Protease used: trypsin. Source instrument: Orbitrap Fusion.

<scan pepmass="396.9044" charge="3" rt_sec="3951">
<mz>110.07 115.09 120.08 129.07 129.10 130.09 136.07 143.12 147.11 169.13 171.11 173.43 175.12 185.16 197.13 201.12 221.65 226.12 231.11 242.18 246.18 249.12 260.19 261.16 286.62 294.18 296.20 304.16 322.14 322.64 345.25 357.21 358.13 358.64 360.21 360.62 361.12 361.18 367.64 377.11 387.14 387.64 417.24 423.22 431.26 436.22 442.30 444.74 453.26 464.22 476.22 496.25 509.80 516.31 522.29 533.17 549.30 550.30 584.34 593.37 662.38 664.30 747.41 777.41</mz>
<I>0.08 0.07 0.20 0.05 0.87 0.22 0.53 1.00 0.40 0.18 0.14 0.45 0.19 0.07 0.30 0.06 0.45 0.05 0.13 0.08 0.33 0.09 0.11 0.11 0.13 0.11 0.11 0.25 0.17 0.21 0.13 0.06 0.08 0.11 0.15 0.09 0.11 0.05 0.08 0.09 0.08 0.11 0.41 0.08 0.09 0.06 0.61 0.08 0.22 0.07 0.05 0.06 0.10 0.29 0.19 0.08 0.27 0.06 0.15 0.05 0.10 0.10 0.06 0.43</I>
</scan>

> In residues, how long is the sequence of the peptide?
A total of 11 residues.

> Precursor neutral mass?
Neutral mass: 1187.691 Da; formula: (m/z − 1.00728) × 3.

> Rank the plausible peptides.
1. GIIKDGYPVVK (99%)

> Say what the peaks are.
143.12: a2 | 129.10: y1-H2O | 442.30: y4 | 136.07: imm. Y | 221.65: y4(2+) | 777.41: y7 | 147.11: y1 | 246.18: y2 | 197.13: PV internal | 130.09: y1-NH3 | 453.26: y8(2+) | 169.13: PV-CO internal | 584.34: b6 | 171.11: b2 | 345.25: y3 | 296.20: PVV internal | 509.80: y9(2+) | 662.38: y6 | 242.18: IK internal | 444.74: y8-NH3(2+) | 464.22: KDGY internal | 357.21: IKD internal | 747.41: b7